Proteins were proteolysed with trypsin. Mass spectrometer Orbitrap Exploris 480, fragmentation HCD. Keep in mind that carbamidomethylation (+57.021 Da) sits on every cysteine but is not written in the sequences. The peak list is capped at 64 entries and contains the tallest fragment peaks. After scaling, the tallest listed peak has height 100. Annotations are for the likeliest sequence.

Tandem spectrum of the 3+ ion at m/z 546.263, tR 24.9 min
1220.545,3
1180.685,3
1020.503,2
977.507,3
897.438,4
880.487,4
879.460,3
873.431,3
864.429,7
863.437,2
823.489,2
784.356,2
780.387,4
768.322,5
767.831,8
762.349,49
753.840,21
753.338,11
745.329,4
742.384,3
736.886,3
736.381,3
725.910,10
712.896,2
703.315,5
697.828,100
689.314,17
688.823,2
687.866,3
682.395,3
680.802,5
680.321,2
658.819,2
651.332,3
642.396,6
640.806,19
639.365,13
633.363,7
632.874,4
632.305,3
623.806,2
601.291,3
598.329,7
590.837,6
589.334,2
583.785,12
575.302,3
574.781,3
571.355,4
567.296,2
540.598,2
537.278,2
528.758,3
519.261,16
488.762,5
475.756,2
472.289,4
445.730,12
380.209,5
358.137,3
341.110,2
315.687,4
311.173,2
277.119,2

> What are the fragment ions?
y5(2+) = 315.687 | y6(2+) +E = 380.209 | y7(2+) +M = 445.730 | y8(2+) +F = 519.261 | y9(2+) +E = 583.785 | y10(2+) +N = 640.806 | y11(2+) +N = 697.828 | y12(2+) +E = 762.349 | y6-17 = 742.384 | y7-17 = 873.431 | y9-18(2+) = 574.781 | y11-18(2+) = 688.823 | y11-17(2+) = 689.314 | y12-18(2+) = 753.338 | y12-17(2+) = 753.840 | EF internal = 277.119 | ENN internal = 358.137

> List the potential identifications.
1. LENNEFMEALRDR, 99%

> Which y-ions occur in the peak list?
y5, y6, y7, y8, y9, y10, y11 and y12.

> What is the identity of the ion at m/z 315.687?
Assignment for m/z 315.687: y5(2+), i.e. the last 5 residues (ALRDR), charge 2+.

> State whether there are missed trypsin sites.
The chain stayed uncut after R11, which makes 1.

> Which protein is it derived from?
PrkA protein (prkA, Q1D060), residues 351 to 363.